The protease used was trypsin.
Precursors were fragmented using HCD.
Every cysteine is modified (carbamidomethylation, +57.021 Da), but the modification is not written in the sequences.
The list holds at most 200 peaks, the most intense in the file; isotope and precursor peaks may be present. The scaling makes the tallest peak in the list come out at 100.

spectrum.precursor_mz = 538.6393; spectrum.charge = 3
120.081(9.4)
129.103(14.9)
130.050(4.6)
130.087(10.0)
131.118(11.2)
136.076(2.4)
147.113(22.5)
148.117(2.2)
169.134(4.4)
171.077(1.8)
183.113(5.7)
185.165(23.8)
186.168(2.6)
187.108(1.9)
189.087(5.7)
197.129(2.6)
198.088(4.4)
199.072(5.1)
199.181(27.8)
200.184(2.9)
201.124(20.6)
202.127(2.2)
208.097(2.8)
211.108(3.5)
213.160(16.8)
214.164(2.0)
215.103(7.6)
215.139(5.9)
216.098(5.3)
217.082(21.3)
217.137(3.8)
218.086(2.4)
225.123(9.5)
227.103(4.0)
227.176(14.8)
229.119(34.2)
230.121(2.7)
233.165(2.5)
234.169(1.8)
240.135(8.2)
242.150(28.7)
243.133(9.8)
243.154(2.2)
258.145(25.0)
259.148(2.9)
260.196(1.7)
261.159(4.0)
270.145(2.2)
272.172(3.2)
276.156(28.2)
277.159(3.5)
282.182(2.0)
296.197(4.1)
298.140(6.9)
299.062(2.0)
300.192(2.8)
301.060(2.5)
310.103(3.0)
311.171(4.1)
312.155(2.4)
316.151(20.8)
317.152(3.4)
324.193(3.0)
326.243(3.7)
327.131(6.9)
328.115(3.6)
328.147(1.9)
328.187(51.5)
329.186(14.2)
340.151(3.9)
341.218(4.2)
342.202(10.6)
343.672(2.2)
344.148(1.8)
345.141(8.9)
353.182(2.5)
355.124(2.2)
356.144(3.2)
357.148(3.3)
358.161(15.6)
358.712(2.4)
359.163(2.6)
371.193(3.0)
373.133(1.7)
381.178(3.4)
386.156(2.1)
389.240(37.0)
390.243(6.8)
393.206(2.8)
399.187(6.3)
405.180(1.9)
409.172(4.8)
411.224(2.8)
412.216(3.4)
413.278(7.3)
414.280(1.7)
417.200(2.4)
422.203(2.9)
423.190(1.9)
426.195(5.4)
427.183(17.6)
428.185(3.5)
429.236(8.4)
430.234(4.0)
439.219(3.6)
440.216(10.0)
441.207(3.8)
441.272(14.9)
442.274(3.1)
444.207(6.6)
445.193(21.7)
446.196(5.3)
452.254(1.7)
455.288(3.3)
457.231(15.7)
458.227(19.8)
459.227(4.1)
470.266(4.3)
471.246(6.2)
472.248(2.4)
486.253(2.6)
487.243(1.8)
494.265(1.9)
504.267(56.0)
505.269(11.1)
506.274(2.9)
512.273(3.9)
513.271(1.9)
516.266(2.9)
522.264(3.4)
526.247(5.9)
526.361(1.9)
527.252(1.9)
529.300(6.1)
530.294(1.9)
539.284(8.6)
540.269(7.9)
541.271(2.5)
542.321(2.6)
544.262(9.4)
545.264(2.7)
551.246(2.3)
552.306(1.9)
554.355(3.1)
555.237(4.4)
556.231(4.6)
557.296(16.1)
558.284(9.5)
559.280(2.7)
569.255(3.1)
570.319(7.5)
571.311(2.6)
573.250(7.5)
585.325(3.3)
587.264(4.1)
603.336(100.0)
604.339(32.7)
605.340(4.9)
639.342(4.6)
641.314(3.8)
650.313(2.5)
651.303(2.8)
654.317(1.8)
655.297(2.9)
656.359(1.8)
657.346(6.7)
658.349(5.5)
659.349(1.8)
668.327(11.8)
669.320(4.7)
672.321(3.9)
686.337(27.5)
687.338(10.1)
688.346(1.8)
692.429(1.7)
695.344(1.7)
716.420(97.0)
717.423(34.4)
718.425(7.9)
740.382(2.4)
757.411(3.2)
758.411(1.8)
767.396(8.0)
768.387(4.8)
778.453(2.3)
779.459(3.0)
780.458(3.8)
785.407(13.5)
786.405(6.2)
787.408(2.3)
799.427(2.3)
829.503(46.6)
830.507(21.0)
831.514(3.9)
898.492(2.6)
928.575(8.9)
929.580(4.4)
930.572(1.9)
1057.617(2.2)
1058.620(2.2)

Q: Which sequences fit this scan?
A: LQSEVEVLIVDLEK (confidence 0.99)

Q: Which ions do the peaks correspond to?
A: 147.11 y(1) +K, 276.16 y(2) +E, 389.24 y(3) +L, 504.27 y(4) +D, 603.34 y(5) +V, 716.42 y(6) +I, 358.71 y(6)(2+), 829.50 y(7) +L, 928.58 y(8) +V, 1057.62 y(9) +E, 242.15 b(2) +LQ, 329.19 b(3) +S, 458.23 b(4) +E, 557.30 b(5) +V, 686.34 b(6) +E, 785.41 b(7) +V, 898.49 b(8) +L, 129.10 y(1)-H2O, 130.09 y(1)-NH3, 258.15 y(2)-H2O, 486.25 y(4)-H2O, 487.24 y(4)-NH3, 585.33 y(5)-H2O, 225.12 b(2)-NH3, 311.17 b(3)-H2O, 312.16 b(3)-NH3, 440.22 b(4)-H2O, 540.27 b(5)-NH3, 668.33 b(6)-H2O, 767.40 b(7)-H2O, 529.30 a(5), 757.41 a(7), 185.17 VL-CO internal, 187.11 VD-CO internal, 189.09 SE-CO internal, 198.09 QS-H2O internal, 199.07 SE-H2O internal, 199.18 LI-CO internal, 201.12 EV-CO internal, 211.11 EV-H2O internal, 213.16 VL internal, 215.10 VD internal, 215.14 LE-CO internal, 216.10 QS internal, 217.08 SE internal, 227.18 LI internal, 229.12 EV internal, 243.13 LE internal, 298.14 SEV-H2O internal, 316.15 SEV internal, 324.19 EVL-H2O internal, 326.24 VLI internal, 327.13 QSE-H2O internal, 328.19 VEV internal, 340.15 EVE-H2O internal, 342.20 EVL internal, 345.14 QSE internal, 358.16 EVE internal, 441.27 VEVL internal, 444.21 QSEV internal, 445.19 SEVE internal, 455.29 EVLI internal, 457.23 EVEV internal, 148.12 y(1)+i, 186.17 VL-CO internal+i, 200.18 LI-CO internal+i, 202.13 EV-CO internal+i, 214.16 VL internal+i, 218.09 SE internal+i, 230.12 EV internal+i, 243.15 b(2)+i, 259.15 y(2)-H2O+i, 277.16 y(2)+i, 317.15 SEV internal+i, 359.16 EVE internal+i, 390.24 y(3)+i, 442.27 VEVL internal+i, 446.20 SEVE internal+i, 459.23 b(4)+i, 505.27 y(4)+i, 506.27 y(4)+2i, 541.27 b(5)-NH3+i, 604.34 y(5)+i, 605.34 y(5)+2i, 687.34 b(6)+i, 688.35 b(6)+2i, 717.42 y(6)+i, 718.43 y(6)+2i, 758.41 a(7)+i, 786.41 b(7)+i, 787.41 b(7)+2i, 830.51 y(7)+i, 831.51 y(7)+2i, 929.58 y(8)+i, 1058.62 y(9)+i

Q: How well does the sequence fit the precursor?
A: That is an error of +2.3 ppm, since the calculated m/z is 538.6381.

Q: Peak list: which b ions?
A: b2, b3, b4, b5, b6, b7 and b8.

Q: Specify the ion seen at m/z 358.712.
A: Peak at m/z 358.712, assigned y(6)(2+): the last 6 residues (IVDLEK), charge 2+.